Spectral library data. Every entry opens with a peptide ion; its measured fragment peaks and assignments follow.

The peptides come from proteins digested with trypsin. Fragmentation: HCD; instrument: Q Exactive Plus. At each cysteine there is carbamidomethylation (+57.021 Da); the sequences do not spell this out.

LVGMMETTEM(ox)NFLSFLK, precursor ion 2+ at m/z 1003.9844
(138.0545 238) (138.0668 214) (141.1023 469)
(143.1176 435) (147.1124 2399) [y1] (155.0812 567)
(155.1174 314) (157.1319 465) (158.0913 309)
(159.0774 656) (159.0916 1987) (161.0739 695)
(169.0970 1495) (169.1333 969) (171.1124 558)
(173.0918 335) (173.1277 632) (175.1182 2996)
(183.1122 421) (183.1490 1584) (185.1644 7959) [a2]
(186.1229 366) (187.0878 500) (189.0691 649)
(195.0763 401) (197.1283 992) (198.0868 710)
(200.1385 462) (201.1231 611) (207.1119 390)
(211.1440 425) (212.1020 1522) (213.0864 1661)
(213.1439 279) (213.1593 3638) [b2] (215.1388 442)
(215.6790 360) (217.1338 825) (219.1118 345)
(219.1513 333) (219.1736 450) (223.1801 464)
(226.1170 568) (228.1344 699) (233.0948 553)
(233.1298 419) (233.1650 651) (235.1082 531)
(242.1497 622) (243.1099 461) (243.1339 509)
(244.1286 444) (245.1294 654) (251.1741 1371)
(258.1439 385) (260.1967 1674) [y2] (261.0896 2527)
(261.1581 397) (270.1805 10000) [b3] (276.1344 416)
(288.1366 1730) [internal VGM] (299.1735 454) (308.1968 531)
(311.1700 751) (318.1096 442) (320.1094 1605) [internal GMM]
(325.1874 481) (325.2222 2461) (348.1906 375) [internal FLS]
(362.1372 663) [internal MET] (373.2261 645) [a4] (401.2206 956) [b4]
(407.2650 1621) [y3] (411.1589 448) (425.2425 499)
(433.1921 422) (494.2979 2888) [y4] (537.2055 404)
(543.3127 584) (576.2320 501) (607.3784 842) [y5]
(661.3214 489) (701.3732 496) (748.3715 455)
(752.3258 456) (824.9257 453) (868.4831 623) [y7]
(1015.5294 649) [y8] (1049.4753 558) (1144.5571 629) [y9]
(1181.6311 908) (1182.6177 599) (1282.6490 1609)
(1283.6743 809) (1346.6559 1758) [y11] (1389.7020 628)
(1411.7213 922) (1412.7042 1449) (1434.7954 1697)
Confidence: 99%

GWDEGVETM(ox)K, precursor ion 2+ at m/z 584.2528
(84.0447 1924) [imm. E-18] (84.0813 3977) [imm. K-17] (85.0400 2891)
(86.0968 8809) (87.0555 399) (88.0398 515) [imm. D]
(88.5209 293) (92.8608 779) (101.0712 779)
(102.0552 1948) [imm. E] (104.0527 359) [imm. M] (110.0715 5322)
(112.0872 771) (113.0711 378) (115.0867 584)
(116.0708 351) (120.0806 4451) (127.0503 570)
(127.0866 630) (129.0654 467) (129.1023 5640) [y1-18]
(130.0649 3618) (130.0863 1444) [y1-17] (131.0813 504)
(132.0805 10000) (136.0756 4390) (136.8974 275)
(141.0661 620) (141.1016 570) (143.1180 1335)
(147.1128 2620) [y1] (157.0612 327) (157.0967 704)
(158.0922 637) (159.0778 605) (159.0916 2339) [imm. W]
(169.0622 304) (169.0761 437) (169.0978 555)
(169.1331 534) (170.0589 405) (171.0906 446)
(171.1125 776) (175.1185 3782) (178.0526 536)
(185.0916 779) (185.1645 1786) (186.1222 440)
(187.0717 797) (187.0860 5195) (187.1431 480)
(193.0961 511) (199.0862 1289) (212.1382 455)
(213.1601 450) (216.1129 9551) [a2] (217.0819 647)
(226.1178 379) (240.1344 406) (242.0773 709)
(244.1078 7197) [b2] (245.0758 1234) (251.1489 370)
(258.1085 404) (276.1335 352) (294.1477 2083) [y2]
(302.1014 319) (304.1621 576) (314.1700 316)
(327.9245 301) (331.1971 714) [y3-64] (359.1318 663) [b3]
(388.2328 378) (395.1956 1367) [y3] (430.2924 330)
(460.2407 461) [y4-64] (506.2290 582) [y4-18] (524.2367 740) [y4]
(616.3254 1400) [y6-64] (680.3263 651) [y6] (745.3734 1226) [y7-64]
(792.3861 527) (809.3670 670) [y7] (860.3992 1870) [y8-64]
(861.3913 447) (924.3808 1299)
Confidence: 99%